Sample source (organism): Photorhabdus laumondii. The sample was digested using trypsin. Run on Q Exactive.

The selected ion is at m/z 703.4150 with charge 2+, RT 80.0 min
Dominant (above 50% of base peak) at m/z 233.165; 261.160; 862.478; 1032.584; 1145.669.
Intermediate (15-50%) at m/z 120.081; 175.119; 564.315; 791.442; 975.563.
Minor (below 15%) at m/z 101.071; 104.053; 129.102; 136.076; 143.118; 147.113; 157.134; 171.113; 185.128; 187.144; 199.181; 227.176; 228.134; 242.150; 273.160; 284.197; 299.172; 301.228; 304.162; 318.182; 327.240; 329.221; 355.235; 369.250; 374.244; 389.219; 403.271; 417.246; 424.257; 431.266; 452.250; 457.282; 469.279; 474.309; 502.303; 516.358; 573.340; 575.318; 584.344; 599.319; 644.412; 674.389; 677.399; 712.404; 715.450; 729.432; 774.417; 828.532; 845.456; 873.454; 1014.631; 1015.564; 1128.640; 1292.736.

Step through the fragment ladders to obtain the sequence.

Given a precursor m/z of 703.4150 and a charge of 2+, the neutral mass equals 1404.815 Da.

In the y series, reading runs from the C-terminus and begins at water plus a proton (19.018):
y1 175.119: +156.101 = R
y2 304.162: +129.043 = E
y3 417.246: +113.084 = L/I
y4 564.315: +147.069 = F
y5 677.399: +113.084 = L/I
y6 791.442: +114.043 = N
y7 862.478: +71.036 = A
y8 975.563: +113.085 = L/I
y9 1032.584: +57.021 = G
y10 1145.669: +113.085 = L/I
y11 1292.736: +147.067 = F
From the end of the y ladder to the whole peptide (MH+): 113.09 = L/I

b series, reading in from the N-terminus, initial value a proton (1.007):
b2 261.160: +260.153 = a mass that would fit F + L/I
b3 374.244: +113.084 = L/I
b4 431.266: +57.022 = G
b? 729.432: +298.166 = an open gap

matched_peptide = IFLGLANLFLER; calculated_mass = 1404.813 Da. The masses do not tell L from I, so that choice is not read from the ladders.

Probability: 0.99
Peak assignments:
175.12 → y1
304.16 → y2
417.25 → y3
564.32 → y4
677.40 → y5
791.44 → y6
862.48 → y7
975.56 → y8
1032.58 → y9
1145.67 → y10
573.34 → y10^2+
1292.74 → y11
261.16 → b2
374.24 → b3
431.27 → b4
729.43 → b7
774.42 → y6-NH3
845.46 → y7-NH3
1015.56 → y9-NH3
1128.64 → y10-NH3
712.40 → b7-NH3
233.17 → a2
403.27 → a4
143.12 → internal-LG-CO
157.13 → internal-LA-CO
171.11 → internal-LG
185.13 → internal-LA
228.13 → internal-NL
242.15 → internal-GLA
284.20 → internal-LGL
299.17 → internal-LAN
318.18 → internal-FLG
355.24 → internal-LGLA
120.08 → immonium F